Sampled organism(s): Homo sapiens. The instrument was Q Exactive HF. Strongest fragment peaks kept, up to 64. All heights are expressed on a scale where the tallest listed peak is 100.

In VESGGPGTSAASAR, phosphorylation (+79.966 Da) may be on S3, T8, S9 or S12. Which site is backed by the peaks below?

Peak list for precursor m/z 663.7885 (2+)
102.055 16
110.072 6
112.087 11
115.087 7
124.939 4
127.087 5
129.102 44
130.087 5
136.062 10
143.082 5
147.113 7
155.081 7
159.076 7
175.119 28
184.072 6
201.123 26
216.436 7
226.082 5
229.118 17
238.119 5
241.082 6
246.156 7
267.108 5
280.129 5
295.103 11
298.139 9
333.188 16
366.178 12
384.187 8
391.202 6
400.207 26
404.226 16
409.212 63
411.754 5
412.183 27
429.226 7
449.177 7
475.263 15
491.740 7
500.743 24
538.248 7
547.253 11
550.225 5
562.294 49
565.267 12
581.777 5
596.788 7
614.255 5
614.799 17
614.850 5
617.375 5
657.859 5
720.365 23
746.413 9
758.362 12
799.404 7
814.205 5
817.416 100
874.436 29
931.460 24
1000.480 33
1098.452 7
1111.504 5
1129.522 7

Localization to S3 is in line with y9^2+ at 409.212, y9 at 817.416 and y10 at 874.436; localization to T8 is not. The signal assigned to y9^2+ at 409.212, y6 at 562.294 and y9 at 817.416 is compatible with S3 and not with S9. A modification at S3 accounts for y9^2+ at 409.212, y6 at 562.294 and y9 at 817.416, whereas one at S12 does not. Answer: S3 (VES[Phospho]GGPGTSAASAR).

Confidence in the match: near certain, 99%
What each peak is:
175.12,y1
246.16,y2
333.19,y3
404.23,y4
475.26,y5
562.29,y6
720.37,y8
817.42,y9
409.21,y9^2+
874.44,y10
931.46,y11
1098.45,y12
614.26,y13^2+
229.12,b2
799.40,y9-H2O
400.21,y9-H2O^2+
1000.48,y12-H3PO4
500.74,y12-H3PO4^2+
1129.52,y13-H3PO4
565.27,y13-H3PO4^2+
298.14,b3-H3PO4
412.18,b5-H3PO4
201.12,a2
614.80,p-H3PO4^2+
115.09,internal-AA-CO
127.09,internal-GP-CO
143.08,internal-AA
155.08,internal-GP
159.08,internal-GT
102.06,imm. E
112.09,imm. R-NH3